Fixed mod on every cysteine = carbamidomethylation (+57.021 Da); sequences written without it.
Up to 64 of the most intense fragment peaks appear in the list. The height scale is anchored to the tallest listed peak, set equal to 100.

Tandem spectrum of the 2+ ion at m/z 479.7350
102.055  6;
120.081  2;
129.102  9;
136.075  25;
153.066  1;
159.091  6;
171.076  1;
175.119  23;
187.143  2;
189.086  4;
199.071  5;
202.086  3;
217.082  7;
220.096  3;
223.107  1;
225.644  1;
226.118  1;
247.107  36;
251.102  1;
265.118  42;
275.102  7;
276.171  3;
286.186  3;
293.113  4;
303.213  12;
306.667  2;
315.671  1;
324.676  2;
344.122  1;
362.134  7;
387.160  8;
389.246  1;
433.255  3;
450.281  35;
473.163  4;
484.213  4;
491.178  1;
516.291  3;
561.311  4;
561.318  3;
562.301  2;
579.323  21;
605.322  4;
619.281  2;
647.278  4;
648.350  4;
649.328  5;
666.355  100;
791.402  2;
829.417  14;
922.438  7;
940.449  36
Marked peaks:
* 175.119 = y1 +R
* 303.213 = y2 +K
* 450.281 = y3 +F
* 579.323 = y4 +E
* 666.355 = y5 +S
* 829.417 = y6 +Y
* 293.113 = b2 +EY
* 286.186 = y2-NH3
* 433.255 = y3-NH3
* 561.311 = y4-H2O
* 562.301 = y4-NH3
* 648.350 = y5-H2O
* 649.328 = y5-NH3
* 324.676 = y5-H2O++
* 275.102 = b2-H2O
* 362.134 = b3-H2O
* 491.178 = b4-H2O
* 102.055 = a1
* 265.118 = a2
* 189.086 = SE-CO internal
* 199.071 = SE-H2O internal
* 217.082 = SE internal
* 223.107 = YS-CO internal
* 251.102 = YS internal
* 276.171 = FK internal
* 120.081 = F immonium
* 136.075 = Y immonium
Call: EYSEFKR
Posterior probability: 99%
Mods: none; Molecular formula: C43H63N11O14; Observed mass: 957.455 Da

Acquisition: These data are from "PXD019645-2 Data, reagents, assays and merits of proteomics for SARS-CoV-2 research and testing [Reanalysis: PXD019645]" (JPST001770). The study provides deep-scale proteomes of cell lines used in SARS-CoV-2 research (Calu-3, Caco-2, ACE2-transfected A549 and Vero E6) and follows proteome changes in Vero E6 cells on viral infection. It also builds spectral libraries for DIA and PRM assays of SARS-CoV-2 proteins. The protease here was trypsin. Mass spectrometer: Orbitrap Fusion Lumos.